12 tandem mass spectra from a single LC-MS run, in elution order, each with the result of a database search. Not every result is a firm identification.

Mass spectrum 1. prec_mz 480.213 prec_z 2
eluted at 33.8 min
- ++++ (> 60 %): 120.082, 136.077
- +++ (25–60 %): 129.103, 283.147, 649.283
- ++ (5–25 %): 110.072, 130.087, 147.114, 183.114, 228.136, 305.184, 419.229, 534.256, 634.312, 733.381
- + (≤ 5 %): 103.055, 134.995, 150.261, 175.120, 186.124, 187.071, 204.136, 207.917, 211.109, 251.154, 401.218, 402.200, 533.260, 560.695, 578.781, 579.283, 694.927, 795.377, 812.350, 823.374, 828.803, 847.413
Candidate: FYDN[Deamidated]NTGK - near certain, 98%
Molecular formula: C42H58N10O16; Explained intensity: 76%
Labelled peaks: immonium F = 120.082, y1-H2O = 129.103, y1-NH3 = 130.087, immonium Y = 136.077, y1 = 147.114, y2-H2O = 186.124, y2 = 204.136, a2 = 283.147, y3 = 305.184, y4-H2O = 401.218, y4-NH3 = 402.200, y4 = 419.229, y5 = 534.256, y6 = 649.283, y7 = 812.350

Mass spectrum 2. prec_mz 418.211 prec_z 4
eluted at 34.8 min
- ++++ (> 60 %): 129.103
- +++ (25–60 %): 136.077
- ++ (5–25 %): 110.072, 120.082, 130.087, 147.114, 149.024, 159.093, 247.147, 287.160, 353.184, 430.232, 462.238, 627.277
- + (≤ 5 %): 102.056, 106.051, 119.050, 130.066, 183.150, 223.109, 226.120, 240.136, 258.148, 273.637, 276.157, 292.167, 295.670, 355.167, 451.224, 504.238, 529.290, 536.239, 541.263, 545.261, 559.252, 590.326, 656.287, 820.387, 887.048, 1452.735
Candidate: YKEN[Deamidated]SKVDDKWEK - near certain, 99%
Molecular formula: C74H112N18O26; Explained intensity: 76%
Labelled peaks: immonium E = 102.056, y1-H2O = 129.103, y2-NH3(2+) = 130.066, y1-NH3 = 130.087, immonium Y = 136.077, y1 = 147.114, immonium W = 159.093, y3-NH3(2+) = 223.109, y2-H2O = 258.148, y2 = 276.157, y4-NH3(2+) = 287.160, b2 = 292.167, y4(2+) = 295.670, y5(2+) = 353.184, N[Deamidated]SKV internal = 430.232, y7-H2O(2+) = 451.224, y3 = 462.238, b4 = 536.239, DKWE internal = 559.252, y4 = 590.326, y6 = 820.387

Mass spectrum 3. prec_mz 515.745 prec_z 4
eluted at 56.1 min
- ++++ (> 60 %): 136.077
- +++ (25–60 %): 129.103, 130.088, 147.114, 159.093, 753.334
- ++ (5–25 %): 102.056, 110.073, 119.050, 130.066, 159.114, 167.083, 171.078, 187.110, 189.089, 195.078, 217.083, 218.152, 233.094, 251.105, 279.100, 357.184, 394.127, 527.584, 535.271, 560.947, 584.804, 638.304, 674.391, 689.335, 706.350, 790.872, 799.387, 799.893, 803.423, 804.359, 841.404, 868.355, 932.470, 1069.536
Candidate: VSEM[Oxidation]WNEVHEEKEQAAK - near certain, 99%
Molecular formula: C87H134N24O32S; Explained intensity: 49%
Labelled peaks: immonium E = 102.056, immonium H = 110.073, y1-H2O = 129.103, y1-NH3 = 130.088, y1 = 147.114, immonium W = 159.093, a2 = 159.114, b2 = 187.110, y2 = 218.152, y9(3+) = 357.184, y9(2+) = 535.271, y10(2+) = 584.804, y6 = 674.391, y12(2+) = 706.350, y13-NH3(2+) = 790.872, y13(2+) = 799.387, y13(2+) iso1 = 799.893, y7 = 803.423, y8 = 932.470, y9 = 1069.536

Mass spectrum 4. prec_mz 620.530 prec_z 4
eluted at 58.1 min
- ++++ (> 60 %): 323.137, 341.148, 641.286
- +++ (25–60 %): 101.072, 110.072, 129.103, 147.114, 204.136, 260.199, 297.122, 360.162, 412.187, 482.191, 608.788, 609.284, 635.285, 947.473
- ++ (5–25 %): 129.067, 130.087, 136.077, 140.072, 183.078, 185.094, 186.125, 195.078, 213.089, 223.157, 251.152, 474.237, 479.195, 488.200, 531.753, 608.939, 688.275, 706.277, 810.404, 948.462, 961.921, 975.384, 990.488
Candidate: ETQAQPPDGDHSPGN[Deamidated]HEQSYVGK - very likely, 90%
Molecular formula: C103H151N31O41; Explained intensity: 59%
Labelled peaks: immonium Q = 101.072, immonium H = 110.072, y1-H2O = 129.103, y1-NH3 = 130.087, immonium Y = 136.077, y1 = 147.114, SP internal = 185.094, y2-H2O = 186.125, y2 = 204.136, b2-H2O = 213.089, b3-H2O = 341.148, b4-H2O = 412.187, y8(2+) = 474.237, PPDGD internal = 482.191, y9(2+) = 531.753, y11(2+) = 608.788, y17(3+) = 608.939, y18(3+) = 641.286, y7 = 810.404, y8 = 947.473

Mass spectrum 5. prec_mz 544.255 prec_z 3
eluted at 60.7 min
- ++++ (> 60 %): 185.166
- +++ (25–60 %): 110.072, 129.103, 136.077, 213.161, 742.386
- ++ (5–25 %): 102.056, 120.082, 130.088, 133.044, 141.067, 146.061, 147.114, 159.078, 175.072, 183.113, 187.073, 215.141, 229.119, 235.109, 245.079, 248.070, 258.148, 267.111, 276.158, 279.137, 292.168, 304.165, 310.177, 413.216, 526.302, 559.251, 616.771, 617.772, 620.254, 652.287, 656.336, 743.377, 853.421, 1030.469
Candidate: VLDAN[Deamidated]SC[Carbamidomethyl]QSELHEK - near certain, 99%
Molecular formula: C66H107N19O27S; Explained intensity: 75%
Labelled peaks: immonium E = 102.056, immonium H = 110.072, y1-H2O = 129.103, y1-NH3 = 130.088, immonium C(cam) = 133.044, y1 = 147.114, DA-CO internal = 159.078, a2 = 185.166, DA internal = 187.073, b2 = 213.161, LD internal = 229.119, SC[Carbamidomethyl] internal = 248.070, y2-H2O = 258.148, HE internal = 267.111, y2 = 276.158, b3-H2O = 310.177, y3 = 413.216, y4 = 526.302, y9(2+) = 559.251, y10(2+) = 616.771, y11(2+) = 652.287, y6 = 742.386, y7-NH3 = 853.421, y8 = 1030.469

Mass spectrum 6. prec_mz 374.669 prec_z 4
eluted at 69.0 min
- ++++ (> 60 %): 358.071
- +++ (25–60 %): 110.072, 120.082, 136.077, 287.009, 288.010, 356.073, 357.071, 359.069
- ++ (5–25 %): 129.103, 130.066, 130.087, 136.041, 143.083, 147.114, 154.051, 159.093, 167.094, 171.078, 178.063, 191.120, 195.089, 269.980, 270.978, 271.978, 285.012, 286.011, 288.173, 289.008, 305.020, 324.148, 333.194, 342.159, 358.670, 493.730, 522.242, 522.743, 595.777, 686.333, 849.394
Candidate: SM[Oxidation]AFGHYSEHWK - near certain, 99%
Molecular formula: C68H90N18O19S; Explained intensity: 37%
Labelled peaks: immonium H = 110.072, immonium F = 120.082, y1-H2O = 129.103, y1-NH3 = 130.087, immonium Y = 136.077, y1 = 147.114, immonium W = 159.093, b2-CH4SO = 171.078, y2 = 333.194, FGH internal = 342.159, precursor-CH4SO(4+) = 358.670, y7(2+) = 493.730, y8(2+) = 522.242, y8(2+) iso1 = 522.743, y9(2+) = 595.777, y5 = 686.333, y6 = 849.394

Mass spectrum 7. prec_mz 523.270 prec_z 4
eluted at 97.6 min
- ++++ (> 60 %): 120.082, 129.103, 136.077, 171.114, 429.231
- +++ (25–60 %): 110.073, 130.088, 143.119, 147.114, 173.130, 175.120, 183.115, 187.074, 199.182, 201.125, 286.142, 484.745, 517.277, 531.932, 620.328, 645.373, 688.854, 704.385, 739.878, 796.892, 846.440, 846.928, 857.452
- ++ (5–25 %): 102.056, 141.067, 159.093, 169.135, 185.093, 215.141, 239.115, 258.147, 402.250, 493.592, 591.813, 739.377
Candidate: LGEVVN[Deamidated]THGPVEPDKDNIR - very likely, 90%
Molecular formula: C89H144N26O32; Explained intensity: 48%
Labelled peaks: immonium E = 102.056, immonium H = 110.073, a2 = 143.119, b2 = 171.114, y1 = 175.120, GE internal = 187.074, TH internal = 239.115, GEV internal = 286.142, y3 = 402.250, y7(2+) = 429.231, y8-H2O(2+) = 484.745, y4 = 517.277, y10(2+) = 591.813, y11(2+) = 620.328, y5 = 645.373, y12(2+) = 688.854, y13(2+) = 739.377, y14(2+) = 796.892, y7 = 857.452

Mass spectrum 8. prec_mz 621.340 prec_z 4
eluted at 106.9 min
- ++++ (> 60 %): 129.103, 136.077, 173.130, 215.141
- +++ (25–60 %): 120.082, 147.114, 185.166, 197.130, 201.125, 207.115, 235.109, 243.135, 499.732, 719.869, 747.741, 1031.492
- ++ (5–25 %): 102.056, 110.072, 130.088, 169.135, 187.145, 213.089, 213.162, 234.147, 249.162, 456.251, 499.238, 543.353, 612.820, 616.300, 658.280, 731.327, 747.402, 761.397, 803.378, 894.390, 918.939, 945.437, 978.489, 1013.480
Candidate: LEAEEGRN[Deamidated]SLSPVQATQKPLVSK - long shot, 25% / LEAEEGRNSLSPVQ[Deamidated]ATQKPLVSK - long shot, 15% / LEAEEGRNSLSPVQATQ[Deamidated]KPLVSK - long shot, 15% / other - toss-up, 45%
Too few site-determining ions to place the modification firmly.
Labelled peaks for the leading candidate: immonium E = 102.056, y1-H2O = 129.103, y1-NH3 = 130.088, y1 = 147.114, a2 = 215.141, y2 = 234.147, b2 = 243.135, y5 = 543.353, y21(3+) = 747.402, y21(3+) iso1 = 747.741

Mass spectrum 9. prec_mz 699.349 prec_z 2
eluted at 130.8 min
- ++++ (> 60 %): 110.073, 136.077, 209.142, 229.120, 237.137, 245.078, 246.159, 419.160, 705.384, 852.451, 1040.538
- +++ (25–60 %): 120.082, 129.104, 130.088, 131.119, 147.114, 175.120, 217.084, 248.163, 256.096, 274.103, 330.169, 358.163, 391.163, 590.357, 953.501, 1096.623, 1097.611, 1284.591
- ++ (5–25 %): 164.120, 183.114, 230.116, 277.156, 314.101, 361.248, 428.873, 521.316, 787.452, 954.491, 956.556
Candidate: LN[Deamidated]ESTFDTQITK - near certain, 99%
Molecular formula: C60H96N14O24; Explained intensity: 40%
Labelled peaks: immonium F = 120.082, y1-H2O = 129.104, y1-NH3 = 130.088, y1 = 147.114, b2 = 229.120, y2 = 248.163, a3 = 330.169, b3 = 358.163, y3 = 361.248, y5 = 590.357, y6 = 705.384, y7 = 852.451, y8 = 953.501, y9 = 1040.538

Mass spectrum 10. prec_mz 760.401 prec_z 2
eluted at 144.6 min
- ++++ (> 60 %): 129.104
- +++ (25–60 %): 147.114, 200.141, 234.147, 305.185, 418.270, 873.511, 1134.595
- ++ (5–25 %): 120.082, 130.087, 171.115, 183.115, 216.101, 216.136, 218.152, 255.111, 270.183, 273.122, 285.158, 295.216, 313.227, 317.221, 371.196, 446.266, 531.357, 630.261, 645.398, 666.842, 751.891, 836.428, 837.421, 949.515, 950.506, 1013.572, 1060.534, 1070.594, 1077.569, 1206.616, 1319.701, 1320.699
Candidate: AKLEQLFQDEVAK via the M+1 peak - very likely, 90%
Molecular formula: C68H111N17O22; Explained intensity: 52%
Labelled peaks: immonium F = 120.082, y1-H2O = 129.104, y1-NH3 = 130.087, y1 = 147.114, b2-NH3 = 183.115, b2 = 200.141, y2 = 218.152, b3-H2O = 295.216, b3 = 313.227, y3 = 317.221, LEQ internal = 371.196, y4 = 446.266, y7 = 836.428, y8 = 949.515, y9-NH3 = 1060.534, y9 = 1077.569, y10 = 1206.616, y11 = 1319.701, y11 iso1 = 1320.699
Likely also present: IGNTGGM[Oxidation]LDNILASK (2+, m/z 760.39): b2 = 171.115, y2 = 234.147, b3 = 285.158, y3 = 305.185, y4 = 418.270, y5 = 531.357, y6 = 645.398, y8 = 873.511, y11 = 1134.595

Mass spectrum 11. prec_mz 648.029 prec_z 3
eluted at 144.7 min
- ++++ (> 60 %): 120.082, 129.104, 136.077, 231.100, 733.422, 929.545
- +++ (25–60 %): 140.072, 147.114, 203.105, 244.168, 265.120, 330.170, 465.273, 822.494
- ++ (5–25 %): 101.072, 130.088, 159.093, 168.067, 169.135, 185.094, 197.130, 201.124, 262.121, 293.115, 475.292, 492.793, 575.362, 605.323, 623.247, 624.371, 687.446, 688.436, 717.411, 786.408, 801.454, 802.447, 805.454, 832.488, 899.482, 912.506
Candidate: TEVVKNN[Deamidated]LNPVWRPFK - toss-up, 55% / TEVVKN[Deamidated]NLNPVWRPFK - toss-up, 40%
Too few site-determining ions to place the modification firmly.
Labelled peaks for the leading candidate: immonium F = 120.082, y1-H2O = 129.104, y1-NH3 = 130.088, y1 = 147.114, immonium W = 159.093, PV-CO internal = 169.135, PV internal = 197.130, a2 = 203.105, b2 = 231.100, b3 = 330.170, y7(2+) = 465.273, b11(2+) = 605.323, y5 = 733.422, b7 = 786.408, y6 = 832.488, b8 = 899.482, y7-NH3 = 912.506, y7 = 929.545

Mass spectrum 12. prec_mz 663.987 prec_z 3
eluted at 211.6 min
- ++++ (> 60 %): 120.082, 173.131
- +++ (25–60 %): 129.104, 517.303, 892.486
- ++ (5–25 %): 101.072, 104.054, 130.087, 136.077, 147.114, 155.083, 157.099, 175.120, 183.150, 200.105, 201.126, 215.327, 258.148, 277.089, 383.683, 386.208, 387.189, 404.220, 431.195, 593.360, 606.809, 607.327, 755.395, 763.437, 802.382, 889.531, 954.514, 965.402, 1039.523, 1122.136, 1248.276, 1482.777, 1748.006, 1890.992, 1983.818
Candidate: QAFTPSSTMM[Oxidation]EVFLQEK - very likely, 90%
Molecular formula: C87H136N20O29S2; Explained intensity: 55%
Labelled peaks: a1 = 101.072, immonium M = 104.054, immonium F = 120.082, y1-H2O = 129.104, y1-NH3 = 130.087, y1 = 147.114, b2 = 200.105, y2-H2O = 258.148, M[Oxidation]E internal = 277.089, y3-H2O = 386.208, y3-NH3 = 387.189, y3 = 404.220, b4-NH3 = 431.195, y4 = 517.303, y6 = 763.437, b8-H2O = 802.382, y7 = 892.486, y8 = 1039.523

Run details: The sample material stems from Homo sapiens. Sample details: material: cell line. Digestion of the proteins employed trypsin. How were the ions fragmented? By HCD.